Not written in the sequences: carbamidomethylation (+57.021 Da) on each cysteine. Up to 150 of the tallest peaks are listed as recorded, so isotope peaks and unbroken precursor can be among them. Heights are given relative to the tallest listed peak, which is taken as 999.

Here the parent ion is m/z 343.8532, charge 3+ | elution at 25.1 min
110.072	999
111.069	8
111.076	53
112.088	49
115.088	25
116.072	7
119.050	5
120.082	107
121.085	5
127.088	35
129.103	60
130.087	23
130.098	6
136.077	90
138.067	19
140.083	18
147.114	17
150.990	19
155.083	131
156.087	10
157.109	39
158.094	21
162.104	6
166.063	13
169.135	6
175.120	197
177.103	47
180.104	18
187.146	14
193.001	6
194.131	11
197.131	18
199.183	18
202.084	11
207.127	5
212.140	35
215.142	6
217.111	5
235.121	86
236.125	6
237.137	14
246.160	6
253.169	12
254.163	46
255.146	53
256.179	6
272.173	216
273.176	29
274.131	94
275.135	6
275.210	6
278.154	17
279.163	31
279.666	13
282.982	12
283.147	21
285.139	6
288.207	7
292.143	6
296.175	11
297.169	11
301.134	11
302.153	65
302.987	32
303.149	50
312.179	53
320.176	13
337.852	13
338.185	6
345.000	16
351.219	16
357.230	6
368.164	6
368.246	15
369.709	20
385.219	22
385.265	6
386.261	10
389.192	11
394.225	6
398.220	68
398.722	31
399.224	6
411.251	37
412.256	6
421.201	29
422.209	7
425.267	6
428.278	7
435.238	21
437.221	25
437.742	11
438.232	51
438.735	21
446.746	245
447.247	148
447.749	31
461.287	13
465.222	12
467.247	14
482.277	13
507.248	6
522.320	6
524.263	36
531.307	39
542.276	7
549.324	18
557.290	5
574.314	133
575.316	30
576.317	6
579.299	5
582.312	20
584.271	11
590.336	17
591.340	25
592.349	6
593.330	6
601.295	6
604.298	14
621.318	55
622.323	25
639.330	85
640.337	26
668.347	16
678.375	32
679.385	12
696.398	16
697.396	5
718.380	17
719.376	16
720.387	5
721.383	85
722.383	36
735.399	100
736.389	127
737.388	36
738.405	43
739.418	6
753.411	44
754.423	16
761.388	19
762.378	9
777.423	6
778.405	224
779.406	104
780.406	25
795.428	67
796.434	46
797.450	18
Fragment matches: 175.120 (y1 +R), 272.173 (y2 +P), 428.278 (y3 +R), 591.340 (y4 +Y), 296.175 (y4 2+), 738.405 (y5 +F), 369.709 (y5 2+), 795.428 (y6 +G), 398.220 (y6 2+), 446.746 (y7 2+ +P), 235.121 (b2 +HP), 292.143 (b3 +G), 157.109 (y1-H2O), 158.094 (y1-NH3), 254.163 (y2-H2O), 255.146 (y2-NH3), 411.251 (y3-NH3), 574.314 (y4-NH3), 721.383 (y5-NH3), 778.405 (y6-NH3), 438.232 (y7-NH3 2+), 217.111 (b2-H2O), 274.131 (b3-H2O), 421.201 (b4-H2O), 584.271 (b5-H2O), 207.127 (a2), 337.852 (parent-H2O 3+), 127.088 (internal PG-CO), 155.083 (internal PG), 302.153 (internal PGF), 320.176 (internal YR), 368.164 (internal GFY), 467.247 (internal FYR), 524.263 (internal GFYR), 621.318 (internal PGFYR), 110.072 (immonium H), 112.088 (immonium R-NH3), 120.082 (immonium F), 136.077 (immonium Y), 111.076 (immonium H 13C), 121.085 (immonium F 13C), 156.087 (internal PG 13C), 236.125 (b2 13C), 273.176 (y2 13C), 275.135 (b3-H2O 13C), 338.185 (parent-H2O 3+ 13C), 398.722 (y6 2+ 13C), 399.224 (y6 2+ 13C2), 412.256 (y3-NH3 13C), 438.735 (y7-NH3 2+ 13C), 447.247 (y7 2+ 13C), 447.749 (y7 2+ 13C2), 575.316 (y4-NH3 13C), 576.317 (y4-NH3 13C2), 622.323 (internal PGFYR 13C), 722.383 (y5-NH3 13C), 779.406 (y6-NH3 13C), 780.406 (y6-NH3 13C2), 796.434 (y6 13C)
First choice: HPGFYRPR
Certainty: confident, 99%
Formula: C48H68N16O10
Calculated mass: 1028.5304 Da
Mass error: +7.1 ppm
Organism: Homo sapiens
Observed mass: 1028.538 Da

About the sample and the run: The biological source of the sample is Homo sapiens. The technique used to fragment the peptides was HCD.